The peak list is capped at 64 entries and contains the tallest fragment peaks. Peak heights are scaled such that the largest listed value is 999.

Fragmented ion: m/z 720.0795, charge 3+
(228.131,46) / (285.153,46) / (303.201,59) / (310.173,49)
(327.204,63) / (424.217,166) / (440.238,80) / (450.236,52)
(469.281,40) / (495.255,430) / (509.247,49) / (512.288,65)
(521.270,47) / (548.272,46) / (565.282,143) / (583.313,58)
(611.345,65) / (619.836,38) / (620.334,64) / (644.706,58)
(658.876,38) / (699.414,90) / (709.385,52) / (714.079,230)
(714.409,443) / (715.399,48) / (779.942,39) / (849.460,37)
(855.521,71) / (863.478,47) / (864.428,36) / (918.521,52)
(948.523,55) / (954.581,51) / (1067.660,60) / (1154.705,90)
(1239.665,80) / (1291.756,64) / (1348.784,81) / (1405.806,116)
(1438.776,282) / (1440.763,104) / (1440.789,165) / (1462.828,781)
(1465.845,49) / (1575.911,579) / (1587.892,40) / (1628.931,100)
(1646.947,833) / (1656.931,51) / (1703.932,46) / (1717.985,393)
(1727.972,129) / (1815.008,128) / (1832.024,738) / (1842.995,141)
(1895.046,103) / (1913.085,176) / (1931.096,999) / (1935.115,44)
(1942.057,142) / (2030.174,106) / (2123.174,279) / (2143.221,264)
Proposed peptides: {"QVVNAALGGGHSIVRPWLGVK": "near certain, 99%"}
Formula: C98H160N30O25
Calculated monoisotopic mass: 2157.2171 Da
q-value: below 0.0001
Protein: DegP/HtrA-family serine protease (CCNA_01341, A0A0H3C696)
Taxon: Caulobacter vibrioides
Order not shown by the fragments: P16-L18, V20-K21
Peak assignments:
228.131	b2
285.153	int. VNA
303.201	y3
310.173	b3-NH3
327.204	b3
424.217	b4-NH3
440.238	int. RPW
469.281	y8-NH3++
495.255	b5-NH3
512.288	b5
583.313	b6
611.345	y18+++
699.414	y6
714.079	precursor-H2O+++
714.409	precursor-NH3+++
779.942	y15-NH3++
849.460	b10-H2O
855.521	y7
863.478	b17-NH3++
948.523	b19-NH3++
954.581	y8
1067.660	y9
1154.705	y10
1291.756	y11
1348.784	y12
1405.806	y13
1462.828	y14
1575.911	y15
1628.931	y16-H2O
1646.947	y16
1717.985	y17
1815.008	y18-NH3
1832.024	y18
1895.046	b19-H2O
1913.085	b19
1931.096	y19
2030.174	y20

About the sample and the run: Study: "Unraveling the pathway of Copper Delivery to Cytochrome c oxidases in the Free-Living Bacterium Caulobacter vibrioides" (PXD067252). The sample was taken from Caulobacter vibrioides NA1000. Sample conditions: strain: NA1000; material: whole cells. Proteins were proteolysed with trypsin. For these measurements the instrument was timsTOF Pro.